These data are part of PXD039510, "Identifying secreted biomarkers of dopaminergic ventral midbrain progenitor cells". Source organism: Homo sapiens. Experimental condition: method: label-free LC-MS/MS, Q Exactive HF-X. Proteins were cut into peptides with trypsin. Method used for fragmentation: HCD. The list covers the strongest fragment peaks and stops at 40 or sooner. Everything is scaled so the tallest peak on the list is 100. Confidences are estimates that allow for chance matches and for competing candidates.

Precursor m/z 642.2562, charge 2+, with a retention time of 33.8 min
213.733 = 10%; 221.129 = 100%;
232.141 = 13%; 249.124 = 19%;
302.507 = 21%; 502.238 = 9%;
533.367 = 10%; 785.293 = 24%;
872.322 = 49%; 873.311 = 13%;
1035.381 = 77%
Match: TFYSC[Cysteinyl]TTEGR (35%) or none of these (65%)
Observed mass: 1282.498 Da
Annotation:
232.141,y2
785.293,y6
872.322,y7
1035.381,y8
249.124,b2
221.129,a2